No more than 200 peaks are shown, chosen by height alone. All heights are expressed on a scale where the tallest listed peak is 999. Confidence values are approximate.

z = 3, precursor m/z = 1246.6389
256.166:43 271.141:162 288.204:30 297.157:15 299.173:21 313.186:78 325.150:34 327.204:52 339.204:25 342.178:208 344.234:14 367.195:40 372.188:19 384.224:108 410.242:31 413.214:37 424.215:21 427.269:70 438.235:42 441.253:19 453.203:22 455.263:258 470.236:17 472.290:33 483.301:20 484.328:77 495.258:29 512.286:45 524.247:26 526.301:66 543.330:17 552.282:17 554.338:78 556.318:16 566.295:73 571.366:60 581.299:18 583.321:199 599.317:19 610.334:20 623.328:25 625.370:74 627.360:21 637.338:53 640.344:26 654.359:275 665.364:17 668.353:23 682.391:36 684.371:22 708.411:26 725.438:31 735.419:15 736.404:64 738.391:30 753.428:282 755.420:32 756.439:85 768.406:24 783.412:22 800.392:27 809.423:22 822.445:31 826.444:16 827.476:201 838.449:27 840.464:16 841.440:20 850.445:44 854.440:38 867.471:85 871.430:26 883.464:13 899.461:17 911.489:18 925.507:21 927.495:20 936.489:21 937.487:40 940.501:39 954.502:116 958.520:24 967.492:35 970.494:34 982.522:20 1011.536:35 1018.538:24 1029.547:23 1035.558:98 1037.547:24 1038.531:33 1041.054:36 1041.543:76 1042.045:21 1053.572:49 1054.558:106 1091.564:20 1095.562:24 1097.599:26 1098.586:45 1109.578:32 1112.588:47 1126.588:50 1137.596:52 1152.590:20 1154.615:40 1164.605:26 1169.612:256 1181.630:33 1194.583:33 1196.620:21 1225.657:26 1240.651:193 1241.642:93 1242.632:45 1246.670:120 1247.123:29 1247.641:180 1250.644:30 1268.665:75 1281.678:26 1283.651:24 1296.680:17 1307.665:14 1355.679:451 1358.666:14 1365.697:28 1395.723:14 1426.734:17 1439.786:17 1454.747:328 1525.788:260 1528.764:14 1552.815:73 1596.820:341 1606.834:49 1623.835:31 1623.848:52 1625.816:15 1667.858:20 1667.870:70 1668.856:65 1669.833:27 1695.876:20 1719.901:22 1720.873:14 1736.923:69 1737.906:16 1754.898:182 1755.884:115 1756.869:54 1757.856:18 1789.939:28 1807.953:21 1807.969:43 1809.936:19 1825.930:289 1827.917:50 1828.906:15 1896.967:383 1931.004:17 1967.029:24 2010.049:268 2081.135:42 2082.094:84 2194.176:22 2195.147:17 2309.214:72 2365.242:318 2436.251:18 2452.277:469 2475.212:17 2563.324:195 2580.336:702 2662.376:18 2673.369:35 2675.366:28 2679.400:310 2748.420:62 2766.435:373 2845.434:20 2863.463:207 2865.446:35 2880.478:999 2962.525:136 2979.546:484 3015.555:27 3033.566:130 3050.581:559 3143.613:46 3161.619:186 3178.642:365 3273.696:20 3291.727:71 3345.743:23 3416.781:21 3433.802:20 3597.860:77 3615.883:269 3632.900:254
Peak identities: none made
Best match: no confident match

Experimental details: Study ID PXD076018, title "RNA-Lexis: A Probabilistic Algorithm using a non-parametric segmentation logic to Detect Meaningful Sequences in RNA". The origin of the sample is Homo sapiens. Cleavage enzyme: trypsin. The spectra were recorded on Orbitrap Exploris 480. These are deconvoluted peaks, so an ion of higher charge, the precursor included, can appear at its 1+ m/z.